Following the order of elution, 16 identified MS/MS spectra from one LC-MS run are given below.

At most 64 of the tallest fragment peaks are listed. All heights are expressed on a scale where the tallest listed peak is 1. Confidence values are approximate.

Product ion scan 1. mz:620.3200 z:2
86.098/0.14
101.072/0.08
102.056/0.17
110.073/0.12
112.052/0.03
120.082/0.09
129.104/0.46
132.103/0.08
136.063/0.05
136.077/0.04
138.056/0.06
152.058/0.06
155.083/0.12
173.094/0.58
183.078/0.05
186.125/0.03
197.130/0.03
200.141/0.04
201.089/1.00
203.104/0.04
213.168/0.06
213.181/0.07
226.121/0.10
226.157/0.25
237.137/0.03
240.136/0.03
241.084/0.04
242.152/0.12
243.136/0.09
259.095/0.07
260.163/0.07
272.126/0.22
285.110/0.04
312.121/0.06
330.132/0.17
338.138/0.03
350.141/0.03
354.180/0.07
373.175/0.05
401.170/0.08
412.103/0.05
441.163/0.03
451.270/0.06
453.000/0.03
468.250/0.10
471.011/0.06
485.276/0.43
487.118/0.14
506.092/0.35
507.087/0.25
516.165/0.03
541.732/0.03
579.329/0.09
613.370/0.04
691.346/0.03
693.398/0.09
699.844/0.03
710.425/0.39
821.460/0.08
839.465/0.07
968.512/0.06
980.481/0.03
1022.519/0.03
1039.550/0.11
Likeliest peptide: AEAEEPKPQQL
Match confidence: near certain
Matched peaks: y1 +L = 132.103, y2 +Q = 260.163, y4 +PQ = 485.276, y5 +K = 613.370, y6 +P = 710.425, y7 +E = 839.465, y8 +E = 968.512, y9 +A = 1039.550, b2 +AE = 201.089, b3 +A = 272.126, b4 +E = 401.170, b9 = 980.481, y2-H2O = 242.152, y2-NH3 = 243.136, y4-NH3 = 468.250, y6-NH3 = 693.398, y7-H2O = 821.460, y9-NH3 = 1022.519, b2-H2O = 183.078, a2 = 173.094, a4 = 373.175, int. PQ = 226.121, int. PK = 226.157, int. EE-H2O = 241.084, int. EE = 259.095, int. EAE-H2O = 312.121, int. EAE = 330.132, int. PQQ = 354.180, int. PKPQ = 451.270, int. PKPQQ = 579.329, Imm-L/I = 86.098, Imm-Q = 101.072, Imm-E = 102.056

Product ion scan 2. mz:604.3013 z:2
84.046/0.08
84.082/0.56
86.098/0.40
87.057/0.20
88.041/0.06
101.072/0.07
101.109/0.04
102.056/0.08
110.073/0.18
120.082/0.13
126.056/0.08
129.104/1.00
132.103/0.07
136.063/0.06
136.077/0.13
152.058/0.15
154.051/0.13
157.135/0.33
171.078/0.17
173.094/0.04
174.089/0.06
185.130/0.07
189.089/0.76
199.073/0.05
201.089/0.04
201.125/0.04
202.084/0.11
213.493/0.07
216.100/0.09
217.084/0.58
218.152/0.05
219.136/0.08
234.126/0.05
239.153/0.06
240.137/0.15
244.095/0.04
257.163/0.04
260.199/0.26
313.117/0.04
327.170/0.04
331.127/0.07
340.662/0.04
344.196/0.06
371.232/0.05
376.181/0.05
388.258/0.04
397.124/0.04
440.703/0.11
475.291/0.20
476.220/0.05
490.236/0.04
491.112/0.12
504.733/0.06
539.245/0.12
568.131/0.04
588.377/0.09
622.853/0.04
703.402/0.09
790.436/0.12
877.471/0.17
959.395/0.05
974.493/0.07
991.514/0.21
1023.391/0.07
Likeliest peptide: SENSSDLSQKL
Match confidence: near certain
Matched peaks: y1 +L = 132.103, y2 +K = 260.199, y3 +Q = 388.258, y4 +S = 475.291, y5 +L = 588.377, y6 +D = 703.402, y7 +S = 790.436, y8 +S = 877.471, y9 +N = 991.514, b2 +SE = 217.084, b3 +N = 331.127, y3-NH3 = 371.232, y9-NH3 = 974.493, b2-H2O = 199.073, b3-H2O = 313.117, a2 = 189.089, int. SQK = 344.196, Imm-E-H2O = 84.046, Imm-K-NH3 = 84.082, Imm-L/I = 86.098, Imm-N = 87.057, Imm-D = 88.041, Imm-Q = 101.072, Imm-K = 101.109, Imm-E = 102.056

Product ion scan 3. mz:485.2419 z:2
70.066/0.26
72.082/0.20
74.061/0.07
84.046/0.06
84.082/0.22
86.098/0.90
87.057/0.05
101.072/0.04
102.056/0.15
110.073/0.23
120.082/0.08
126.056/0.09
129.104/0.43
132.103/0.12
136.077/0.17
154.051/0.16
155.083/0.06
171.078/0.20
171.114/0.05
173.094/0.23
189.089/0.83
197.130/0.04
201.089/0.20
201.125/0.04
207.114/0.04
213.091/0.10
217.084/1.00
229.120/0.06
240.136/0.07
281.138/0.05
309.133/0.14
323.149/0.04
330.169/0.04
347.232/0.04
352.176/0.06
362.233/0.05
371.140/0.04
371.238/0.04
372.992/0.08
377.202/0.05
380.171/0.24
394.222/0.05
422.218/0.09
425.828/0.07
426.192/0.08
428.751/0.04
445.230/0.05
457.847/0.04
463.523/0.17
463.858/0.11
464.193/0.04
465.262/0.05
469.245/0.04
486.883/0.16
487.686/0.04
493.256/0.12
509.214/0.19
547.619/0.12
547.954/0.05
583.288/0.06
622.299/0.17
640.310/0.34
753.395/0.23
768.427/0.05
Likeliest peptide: SELGGGHAEL
Match confidence: near certain
Matched peaks: y1 +L = 132.103, y4 +HAE = 469.245, y6 +GG = 583.288, y7 +G = 640.310, y8 +L = 753.395, y8++ = 377.202, b2 +SE = 217.084, b3 +L = 330.169, y7-H2O = 622.299, a2 = 189.089, int. LG = 171.114, int. AE-CO = 173.094, int. AE = 201.089, int. GGGH = 309.133, int. GGHA = 323.149, Imm-E-H2O = 84.046, Imm-L/I = 86.098, Imm-E = 102.056, Imm-H = 110.073

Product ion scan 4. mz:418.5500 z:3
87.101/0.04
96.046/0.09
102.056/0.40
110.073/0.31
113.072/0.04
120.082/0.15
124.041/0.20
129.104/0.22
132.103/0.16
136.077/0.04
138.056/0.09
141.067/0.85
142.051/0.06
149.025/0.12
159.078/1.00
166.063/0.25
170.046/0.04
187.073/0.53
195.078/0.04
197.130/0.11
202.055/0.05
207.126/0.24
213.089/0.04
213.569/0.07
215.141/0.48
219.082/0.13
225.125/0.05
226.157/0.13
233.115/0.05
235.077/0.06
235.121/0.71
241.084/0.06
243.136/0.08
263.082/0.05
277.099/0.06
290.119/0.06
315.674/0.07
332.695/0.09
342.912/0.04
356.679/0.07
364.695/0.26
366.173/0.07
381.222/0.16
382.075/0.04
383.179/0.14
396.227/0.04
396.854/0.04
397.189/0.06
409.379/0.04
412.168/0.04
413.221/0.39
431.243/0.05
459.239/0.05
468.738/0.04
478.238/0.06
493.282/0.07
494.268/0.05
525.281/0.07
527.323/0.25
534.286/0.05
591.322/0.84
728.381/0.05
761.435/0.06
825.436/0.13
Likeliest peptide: GEELPHPKSM(ox)L
Match confidence: near certain
Matched peaks: y1 +L = 132.103, y3 +SM(ox) = 366.173, y4 +K = 494.268, y5 +P = 591.322, y6 +H = 728.381, y6++ = 364.695, y7 +P = 825.436, y7++ = 413.221, y9++ +EL = 534.286, b2 +GE = 187.073, y2-CH4SO = 215.141, y5-CH4SO = 527.323, y6-CH4SO++ = 332.695, y7-CH4SO = 761.435, y7-CH4SO++ = 381.222, y9-H2O++ = 525.281, a2 = 159.078, Imm-E = 102.056, Imm-H = 110.073

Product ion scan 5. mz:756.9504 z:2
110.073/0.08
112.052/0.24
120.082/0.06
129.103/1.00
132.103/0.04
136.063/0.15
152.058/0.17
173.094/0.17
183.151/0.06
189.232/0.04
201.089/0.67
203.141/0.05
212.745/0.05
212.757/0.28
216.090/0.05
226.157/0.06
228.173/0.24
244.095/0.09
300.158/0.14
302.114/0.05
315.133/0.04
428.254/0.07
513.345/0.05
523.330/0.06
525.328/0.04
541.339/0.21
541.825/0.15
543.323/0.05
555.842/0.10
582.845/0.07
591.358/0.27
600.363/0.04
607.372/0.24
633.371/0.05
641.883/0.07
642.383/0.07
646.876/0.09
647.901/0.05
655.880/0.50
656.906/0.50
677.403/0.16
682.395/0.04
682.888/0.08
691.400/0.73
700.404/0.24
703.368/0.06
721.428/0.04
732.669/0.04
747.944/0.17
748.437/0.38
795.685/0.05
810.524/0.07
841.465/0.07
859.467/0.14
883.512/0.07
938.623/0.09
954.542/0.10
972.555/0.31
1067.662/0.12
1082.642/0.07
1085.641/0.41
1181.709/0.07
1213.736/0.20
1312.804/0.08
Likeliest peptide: AEVKLLRKENEAL
Match confidence: near certain
Matched peaks: y1 +L = 132.103, y2 +A = 203.141, y6 = 703.368, y7 +R = 859.467, y8 +L = 972.555, y9 +L = 1085.641, y9++ = 543.323, y10 +K = 1213.736, y10++ = 607.372, y11 +V = 1312.804, y11++ = 656.906, y12++ +E = 721.428, b2 +AE = 201.089, b3 +V = 300.158, b4 +K = 428.254, b5 +L = 541.339, b7 +LR = 810.524, b8 +K = 938.623, b9 +E = 1067.662, b10 +N = 1181.709, b10++ = 591.358, b11++ +E = 655.880, b12++ +A = 691.400, y7-H2O = 841.465, y8-H2O = 954.542, y11-H2O++ = 647.901, b5-H2O = 523.330, b9-H2O++ = 525.328, b10-NH3++ = 582.845, b11-H2O++ = 646.876, b12-H2O++ = 682.395, b12-NH3++ = 682.888, a2 = 173.094, a5 = 513.345, prec-H2O++ = 747.944, prec-NH3++ = 748.437, int. VK = 228.173, int. EN = 244.095, int. NEA = 315.133

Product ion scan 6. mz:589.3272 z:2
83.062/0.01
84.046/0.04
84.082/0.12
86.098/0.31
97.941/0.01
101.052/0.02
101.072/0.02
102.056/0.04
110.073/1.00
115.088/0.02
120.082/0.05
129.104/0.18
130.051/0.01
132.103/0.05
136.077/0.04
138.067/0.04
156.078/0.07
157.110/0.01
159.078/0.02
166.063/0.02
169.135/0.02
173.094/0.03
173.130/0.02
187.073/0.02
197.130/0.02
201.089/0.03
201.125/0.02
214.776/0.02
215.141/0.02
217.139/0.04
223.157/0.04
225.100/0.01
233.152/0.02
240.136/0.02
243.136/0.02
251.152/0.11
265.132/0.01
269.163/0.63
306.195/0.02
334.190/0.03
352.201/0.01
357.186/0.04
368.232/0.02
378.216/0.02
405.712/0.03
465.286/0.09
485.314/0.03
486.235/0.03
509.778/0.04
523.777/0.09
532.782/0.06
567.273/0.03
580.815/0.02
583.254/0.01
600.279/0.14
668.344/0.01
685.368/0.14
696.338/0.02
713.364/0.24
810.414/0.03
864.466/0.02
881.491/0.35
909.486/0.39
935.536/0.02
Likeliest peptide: REAENIPVHL
Match confidence: near certain
Matched peaks: y1 +L = 132.103, y2 +H = 269.163, y3 +V = 368.232, y4 +P = 465.286, b4 = 486.235, b5 +N = 600.279, b6 +I = 713.364, b7 +P = 810.414, b7++ = 405.712, b8 +V = 909.486, b9++ +H = 523.777, y2-H2O = 251.152, b5-NH3 = 583.254, b6-NH3 = 696.338, a6 = 685.368, a8 = 881.491, prec-NH3++ = 580.815, int. PV-CO = 169.135, int. EA-CO = 173.094, int. PV = 197.130, int. EA = 201.089, int. PVH = 334.190, Imm-E-H2O = 84.046, Imm-L/I = 86.098, Imm-E = 102.056, Imm-H = 110.073

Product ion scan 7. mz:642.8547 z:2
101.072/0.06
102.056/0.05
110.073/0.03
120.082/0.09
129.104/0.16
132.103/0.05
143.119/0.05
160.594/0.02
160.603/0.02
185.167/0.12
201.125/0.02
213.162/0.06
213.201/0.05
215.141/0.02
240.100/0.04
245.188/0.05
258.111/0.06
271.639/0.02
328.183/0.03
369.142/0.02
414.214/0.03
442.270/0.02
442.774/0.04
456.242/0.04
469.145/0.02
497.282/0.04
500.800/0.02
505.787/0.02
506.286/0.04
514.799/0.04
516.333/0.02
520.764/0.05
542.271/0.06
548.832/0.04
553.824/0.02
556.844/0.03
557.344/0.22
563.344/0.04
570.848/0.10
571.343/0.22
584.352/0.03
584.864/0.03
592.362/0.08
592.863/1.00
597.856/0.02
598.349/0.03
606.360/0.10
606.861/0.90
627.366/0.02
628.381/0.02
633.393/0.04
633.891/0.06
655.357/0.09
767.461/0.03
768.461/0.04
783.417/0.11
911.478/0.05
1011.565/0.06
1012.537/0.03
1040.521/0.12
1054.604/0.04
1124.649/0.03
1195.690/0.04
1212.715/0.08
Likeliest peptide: REQQLQQELL
Match confidence: very likely
Matched peaks: y1 +L = 132.103, y2 +L = 245.188, b3 +REQ = 414.214, b4 +Q = 542.271, b5 +L = 655.357, b5++ = 328.183, b6 +Q = 783.417, b7 +Q = 911.478, b7++ = 456.242, b8 +E = 1040.521, b8++ = 520.764, a5 = 627.366, a8 = 1012.537, Imm-Q = 101.072, Imm-E = 102.056

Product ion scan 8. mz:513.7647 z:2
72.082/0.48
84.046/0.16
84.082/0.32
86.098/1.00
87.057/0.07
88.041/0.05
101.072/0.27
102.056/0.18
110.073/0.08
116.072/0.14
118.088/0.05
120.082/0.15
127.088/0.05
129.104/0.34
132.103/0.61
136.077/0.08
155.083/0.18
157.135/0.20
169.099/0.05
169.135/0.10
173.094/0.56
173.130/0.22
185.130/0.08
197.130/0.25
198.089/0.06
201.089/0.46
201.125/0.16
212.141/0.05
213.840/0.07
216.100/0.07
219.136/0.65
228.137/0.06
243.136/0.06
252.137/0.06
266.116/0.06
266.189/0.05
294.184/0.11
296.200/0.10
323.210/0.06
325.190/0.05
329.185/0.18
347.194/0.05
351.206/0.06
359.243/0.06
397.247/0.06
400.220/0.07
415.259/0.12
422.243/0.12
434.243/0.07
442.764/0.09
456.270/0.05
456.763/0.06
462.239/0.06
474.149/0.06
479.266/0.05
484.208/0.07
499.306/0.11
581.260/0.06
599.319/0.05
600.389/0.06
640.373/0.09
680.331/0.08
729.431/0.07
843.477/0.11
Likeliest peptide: AEEGPPVQSL
Match confidence: near certain
Matched peaks: y1 +L = 132.103, y2 +S = 219.136, y3 +Q = 347.194, y6 +PPV = 640.373, b2 +AE = 201.089, b5 +EGP = 484.208, b6 +P = 581.260, b7 +V = 680.331, y2-H2O = 201.125, y3-H2O = 329.185, a2 = 173.094, int. GP-CO = 127.088, int. GP = 155.083, int. PV-CO = 169.135, int. PV = 197.130, int. QS-H2O = 198.089, int. QS = 216.100, int. VQ = 228.137, int. GPP = 252.137, int. PPV = 294.184, int. PVQ = 325.190, int. GPPV = 351.206, int. PPVQ = 422.243, Imm-V = 72.082, Imm-E-H2O = 84.046, Imm-L/I = 86.098, Imm-Q = 101.072, Imm-E = 102.056
Probable co-eluting peptide: ALNEQIARL, charge 2, m/z 514.30; its peaks: b2 = 185.130, y3 = 359.243, y5 = 600.389, y6 = 729.431, y7 = 843.477

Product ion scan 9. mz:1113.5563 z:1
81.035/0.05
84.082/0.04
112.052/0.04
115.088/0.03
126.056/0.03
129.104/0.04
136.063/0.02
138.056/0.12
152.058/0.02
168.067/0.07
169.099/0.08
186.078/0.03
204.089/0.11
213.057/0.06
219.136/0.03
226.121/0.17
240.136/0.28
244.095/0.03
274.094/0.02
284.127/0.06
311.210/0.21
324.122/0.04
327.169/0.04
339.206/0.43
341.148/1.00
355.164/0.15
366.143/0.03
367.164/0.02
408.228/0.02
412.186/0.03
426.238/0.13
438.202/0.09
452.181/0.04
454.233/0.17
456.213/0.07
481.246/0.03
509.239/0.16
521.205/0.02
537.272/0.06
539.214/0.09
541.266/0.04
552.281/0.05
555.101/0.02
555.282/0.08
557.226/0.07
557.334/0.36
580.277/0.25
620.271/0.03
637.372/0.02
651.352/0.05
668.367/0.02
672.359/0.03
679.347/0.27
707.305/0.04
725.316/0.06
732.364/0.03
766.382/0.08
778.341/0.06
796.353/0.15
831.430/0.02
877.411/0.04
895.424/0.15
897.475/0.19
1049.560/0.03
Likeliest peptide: SEPQDPAAVSL
Match confidence: near certain
Matched peaks: y2 +SL = 219.136, y6 = 557.334, y7 +D = 672.359, y9 +PQ = 897.475, b5 = 557.226, b7 +PA = 725.316, b8 +A = 796.353, b9 +V = 895.424, b5-H2O = 539.214, b7-H2O = 707.305, b8-H2O = 778.341, b9-H2O = 877.411, int. PAA = 240.136, int. DPA = 284.127, int. PAAV = 339.206, int. PQD = 341.148, int. EPQ = 355.164, int. QDPA = 412.186, int. PAAVS = 426.238, int. PQDP = 438.202, int. PQDPA = 509.239, int. PQDPAA = 580.277

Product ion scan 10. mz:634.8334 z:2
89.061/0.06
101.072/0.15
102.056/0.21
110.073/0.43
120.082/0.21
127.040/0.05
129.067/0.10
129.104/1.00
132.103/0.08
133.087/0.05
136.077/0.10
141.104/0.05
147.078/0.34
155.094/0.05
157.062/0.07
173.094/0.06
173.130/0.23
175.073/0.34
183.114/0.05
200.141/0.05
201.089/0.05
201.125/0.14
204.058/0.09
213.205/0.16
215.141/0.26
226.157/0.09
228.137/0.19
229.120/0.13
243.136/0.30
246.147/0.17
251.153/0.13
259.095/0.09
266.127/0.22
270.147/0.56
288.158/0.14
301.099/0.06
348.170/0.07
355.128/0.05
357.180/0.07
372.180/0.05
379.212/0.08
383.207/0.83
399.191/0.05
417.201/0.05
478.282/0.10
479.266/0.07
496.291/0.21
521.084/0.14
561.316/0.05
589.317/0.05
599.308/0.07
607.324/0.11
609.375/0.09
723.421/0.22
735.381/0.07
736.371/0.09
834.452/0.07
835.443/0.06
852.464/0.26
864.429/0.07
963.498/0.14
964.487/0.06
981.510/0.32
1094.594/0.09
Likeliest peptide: SSLEENLLHQV
Match confidence: near certain
Matched peaks: y2 +QV = 246.147, y3 +H = 383.207, y4 +L = 496.291, y5 +L = 609.375, y6 +N = 723.421, y7 +E = 852.464, y8 +E = 981.510, y9 +L = 1094.594, b2 +SS = 175.073, b3 +L = 288.158, b4 +E = 417.201, y2-H2O = 228.137, y2-NH3 = 229.120, y4-H2O = 478.282, y4-NH3 = 479.266, y7-H2O = 834.452, y7-NH3 = 835.443, y8-H2O = 963.498, y8-NH3 = 964.487, b2-H2O = 157.062, b3-H2O = 270.147, b4-H2O = 399.191, a2 = 147.078, int. SL-CO = 173.130, int. SL-H2O = 183.114, int. SL = 201.125, int. LE-CO = 215.141, int. LE = 243.136, int. LH = 251.153, int. EE = 259.095, int. HQ = 266.127, int. ENL = 357.180, int. LEE = 372.180, int. LHQ = 379.212, Imm-Q = 101.072, Imm-E = 102.056, Imm-H = 110.073

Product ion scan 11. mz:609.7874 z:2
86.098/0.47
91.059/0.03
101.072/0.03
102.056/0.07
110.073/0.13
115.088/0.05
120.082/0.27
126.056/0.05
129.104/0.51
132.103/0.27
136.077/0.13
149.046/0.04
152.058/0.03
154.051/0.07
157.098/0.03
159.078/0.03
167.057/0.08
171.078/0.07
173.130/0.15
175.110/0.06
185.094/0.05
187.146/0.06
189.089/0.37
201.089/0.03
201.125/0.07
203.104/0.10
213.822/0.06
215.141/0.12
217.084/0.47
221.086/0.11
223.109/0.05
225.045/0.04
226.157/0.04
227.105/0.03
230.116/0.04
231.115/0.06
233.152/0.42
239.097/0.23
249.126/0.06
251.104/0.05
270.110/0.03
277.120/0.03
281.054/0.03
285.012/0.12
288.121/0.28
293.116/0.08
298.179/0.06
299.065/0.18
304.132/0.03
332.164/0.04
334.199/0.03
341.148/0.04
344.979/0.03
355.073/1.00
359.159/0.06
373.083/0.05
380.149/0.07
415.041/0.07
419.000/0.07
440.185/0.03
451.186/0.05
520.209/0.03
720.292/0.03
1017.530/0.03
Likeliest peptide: SEAASYEFTTL
Match confidence: near certain
Matched peaks: y1 +L = 132.103, y2 +T = 233.152, y3 +T = 334.199, b2 +SE = 217.084, b3 +A = 288.121, b4 +A = 359.159, y2-H2O = 215.141, b3-H2O = 270.110, b4-H2O = 341.148, b7-H2O = 720.292, a2 = 189.089, int. AAS = 230.116, int. SYE = 380.149, int. YEF = 440.185, int. ASYE = 451.186, Imm-L/I = 86.098, Imm-E = 102.056, Imm-F = 120.082, Imm-Y = 136.077

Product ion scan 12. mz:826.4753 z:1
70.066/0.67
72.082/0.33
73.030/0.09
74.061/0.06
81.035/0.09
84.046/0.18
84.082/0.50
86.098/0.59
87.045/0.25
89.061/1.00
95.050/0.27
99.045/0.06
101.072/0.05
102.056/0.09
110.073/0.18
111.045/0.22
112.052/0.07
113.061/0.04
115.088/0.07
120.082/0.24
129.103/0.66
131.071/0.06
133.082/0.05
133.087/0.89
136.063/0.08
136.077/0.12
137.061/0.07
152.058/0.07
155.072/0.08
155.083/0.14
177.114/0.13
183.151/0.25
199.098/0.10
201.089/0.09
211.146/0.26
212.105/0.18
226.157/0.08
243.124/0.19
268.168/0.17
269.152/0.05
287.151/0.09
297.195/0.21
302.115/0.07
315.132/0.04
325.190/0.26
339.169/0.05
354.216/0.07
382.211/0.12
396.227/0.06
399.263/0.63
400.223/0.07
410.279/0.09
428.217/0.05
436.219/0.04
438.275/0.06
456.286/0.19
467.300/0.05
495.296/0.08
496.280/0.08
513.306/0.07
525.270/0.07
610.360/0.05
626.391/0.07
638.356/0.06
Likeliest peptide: AELGGPLGL
Match confidence: near certain
Matched peaks: y4 = 399.263, y5 +G = 456.286, y6 +G = 513.306, y7 +L = 626.391, b2 +AE = 201.089, b5 +LGG = 428.217, b6 +P = 525.270, b7 +L = 638.356, a5 = 400.223, a7 = 610.360, int. GGP = 212.105, int. GPL = 268.168, int. LGGP = 325.190, Imm-P = 70.066, Imm-E-H2O = 84.046, Imm-L/I = 86.098, Imm-E = 102.056

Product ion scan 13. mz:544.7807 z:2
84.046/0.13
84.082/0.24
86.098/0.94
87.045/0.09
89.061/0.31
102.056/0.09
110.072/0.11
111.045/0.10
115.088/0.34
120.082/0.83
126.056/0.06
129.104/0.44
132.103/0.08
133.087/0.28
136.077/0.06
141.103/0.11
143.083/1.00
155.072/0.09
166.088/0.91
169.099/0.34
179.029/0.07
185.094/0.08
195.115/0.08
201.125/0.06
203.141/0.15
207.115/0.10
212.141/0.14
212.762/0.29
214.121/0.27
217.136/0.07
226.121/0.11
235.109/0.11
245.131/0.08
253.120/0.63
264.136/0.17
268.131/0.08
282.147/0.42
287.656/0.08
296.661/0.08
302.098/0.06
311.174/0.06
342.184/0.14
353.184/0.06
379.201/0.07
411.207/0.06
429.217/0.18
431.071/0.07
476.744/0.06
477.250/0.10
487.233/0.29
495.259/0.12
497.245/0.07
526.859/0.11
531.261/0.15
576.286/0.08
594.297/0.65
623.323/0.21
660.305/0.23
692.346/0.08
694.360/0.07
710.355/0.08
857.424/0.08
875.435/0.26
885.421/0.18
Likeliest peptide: AAAPPSPPFSF
Match confidence: near certain
Matched peaks: y1 +F = 166.088, y2 +S = 253.120, y4 +PF = 497.245, y5 +P = 594.297, y8 +PPS = 875.435, b2 +AA = 143.083, b3 +A = 214.121, b4 +P = 311.174, b6 +PS = 495.259, y2-H2O = 235.109, y5-H2O = 576.286, y8-H2O = 857.424, b6-H2O = 477.250, a2 = 115.088, int. AP-CO = 141.103, int. AP = 169.099, int. PS = 185.094, int. PP = 195.115, int. PF-CO = 217.136, int. PF = 245.131, int. PPS-H2O = 264.136, int. PPS = 282.147, int. PPF = 342.184, int. APPS = 353.184, int. PPSP = 379.201, int. SPPF = 429.217, int. PPSPPF = 623.323, Imm-F = 120.082

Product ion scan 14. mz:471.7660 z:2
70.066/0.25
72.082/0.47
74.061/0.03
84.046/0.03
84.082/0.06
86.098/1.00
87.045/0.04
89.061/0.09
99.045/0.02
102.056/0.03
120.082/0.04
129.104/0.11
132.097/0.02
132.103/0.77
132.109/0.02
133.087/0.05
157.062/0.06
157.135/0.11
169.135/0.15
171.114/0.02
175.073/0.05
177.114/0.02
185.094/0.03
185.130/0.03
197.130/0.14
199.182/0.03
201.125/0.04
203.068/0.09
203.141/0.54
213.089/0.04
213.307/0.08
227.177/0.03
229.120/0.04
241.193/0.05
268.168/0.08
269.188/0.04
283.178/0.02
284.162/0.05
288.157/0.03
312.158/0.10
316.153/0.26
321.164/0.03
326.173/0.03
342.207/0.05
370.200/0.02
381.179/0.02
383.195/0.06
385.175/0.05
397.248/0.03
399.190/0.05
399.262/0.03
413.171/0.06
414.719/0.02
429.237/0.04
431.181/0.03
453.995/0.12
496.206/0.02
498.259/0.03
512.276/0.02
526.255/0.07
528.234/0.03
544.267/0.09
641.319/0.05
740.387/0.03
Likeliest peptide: SDIIDPVAL
Match confidence: near certain
Matched peaks: y1 +L = 132.103, y2 +A = 203.141, y4 +PV = 399.262, b2 +SD = 203.068, b3 +I = 316.153, b4 +I = 429.237, b5 +D = 544.267, b6 +P = 641.319, b7 +V = 740.387, y2-H2O = 185.130, b5-H2O = 526.255, a2 = 175.073, a3 = 288.157, int. PV-CO = 169.135, int. VA = 171.114, int. DP-CO = 185.094, int. PV = 197.130, int. II-CO = 199.182, int. DI-CO = 201.125, int. DP = 213.089, int. II = 227.177, int. DI = 229.120, int. PVA = 268.168, int. DPV = 312.158, int. IDP = 326.173, int. DII = 342.207, int. DPVA = 383.195, Imm-P = 70.066, Imm-V = 72.082, Imm-L/I = 86.098

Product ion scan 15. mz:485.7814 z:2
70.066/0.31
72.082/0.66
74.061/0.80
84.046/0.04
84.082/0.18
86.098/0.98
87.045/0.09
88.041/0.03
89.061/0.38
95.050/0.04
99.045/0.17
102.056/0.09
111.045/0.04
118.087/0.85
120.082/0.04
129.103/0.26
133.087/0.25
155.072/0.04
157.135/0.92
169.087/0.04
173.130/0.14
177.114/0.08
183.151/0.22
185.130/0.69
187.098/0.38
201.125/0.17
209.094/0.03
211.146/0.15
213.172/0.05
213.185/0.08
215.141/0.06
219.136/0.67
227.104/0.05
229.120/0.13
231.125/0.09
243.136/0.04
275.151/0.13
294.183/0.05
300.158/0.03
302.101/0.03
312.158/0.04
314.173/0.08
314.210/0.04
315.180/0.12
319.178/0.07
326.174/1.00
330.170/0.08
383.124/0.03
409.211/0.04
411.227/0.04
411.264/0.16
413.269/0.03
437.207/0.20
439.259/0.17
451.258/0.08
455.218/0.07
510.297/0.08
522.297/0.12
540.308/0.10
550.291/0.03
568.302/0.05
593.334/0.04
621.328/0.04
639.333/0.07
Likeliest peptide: ALEPIDITV
Match confidence: near certain
Matched peaks: y1 +V = 118.087, y2 +T = 219.136, b2 +AL = 185.130, b3 +E = 314.173, b4 +P = 411.227, y2-H2O = 201.125, y3-H2O = 314.210, b6-H2O = 621.328, a2 = 157.135, int. PI-CO = 183.151, int. EP-H2O = 209.094, int. PI = 211.146, int. IT = 215.141, int. EP = 227.104, int. ID = 229.120, int. LE = 243.136, int. DIT-H2O = 312.158, int. PID = 326.174, int. DIT = 330.170, int. PIDI = 439.259, int. EPID = 455.218, int. PIDIT = 540.308, Imm-P = 70.066, Imm-V = 72.082, Imm-T = 74.061, Imm-E-H2O = 84.046, Imm-L/I = 86.098, Imm-D = 88.041, Imm-E = 102.056

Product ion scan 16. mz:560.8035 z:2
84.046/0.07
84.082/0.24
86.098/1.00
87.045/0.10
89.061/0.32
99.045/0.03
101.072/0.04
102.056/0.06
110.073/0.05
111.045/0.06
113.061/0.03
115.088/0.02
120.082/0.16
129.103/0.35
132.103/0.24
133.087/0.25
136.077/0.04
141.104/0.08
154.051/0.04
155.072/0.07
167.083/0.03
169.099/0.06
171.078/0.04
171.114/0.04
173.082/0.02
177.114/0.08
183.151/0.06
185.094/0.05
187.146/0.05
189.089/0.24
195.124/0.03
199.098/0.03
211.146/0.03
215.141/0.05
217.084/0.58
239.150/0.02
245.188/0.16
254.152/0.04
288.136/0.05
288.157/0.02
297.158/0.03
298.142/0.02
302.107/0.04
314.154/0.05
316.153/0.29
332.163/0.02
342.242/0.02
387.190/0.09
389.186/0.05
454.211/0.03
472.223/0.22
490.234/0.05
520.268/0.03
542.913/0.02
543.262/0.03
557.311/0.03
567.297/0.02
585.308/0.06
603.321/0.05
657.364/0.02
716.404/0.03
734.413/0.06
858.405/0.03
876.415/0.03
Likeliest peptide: SEVAPSFGTLL
Match confidence: near certain
Matched peaks: y1 +L = 132.103, y2 +L = 245.188, y7 = 734.413, b2 +SE = 217.084, b3 +V = 316.153, b4 +A = 387.190, b9 = 876.415, y7-H2O = 716.404, b3-H2O = 298.142, b9-H2O = 858.405, a2 = 189.089, a3 = 288.157, int. AP-CO = 141.104, int. PS-H2O = 167.083, int. AP = 169.099, int. VA = 171.114, int. PS = 185.094, int. TL-CO = 187.146, int. TL = 215.141, int. PSF-H2O = 314.154, int. PSF = 332.163, int. PSFG = 389.186, int. PSFGT = 490.234, int. PSFGTL = 603.321, Imm-E-H2O = 84.046, Imm-L/I = 86.098, Imm-E = 102.056, Imm-F = 120.082

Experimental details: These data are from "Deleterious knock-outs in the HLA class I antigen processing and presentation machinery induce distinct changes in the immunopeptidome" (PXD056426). Taxon: Homo sapiens. These are peptides measured without any protease digest. The peptide ions were fragmented by HCD; the mass spectrometer was Q Exactive HF.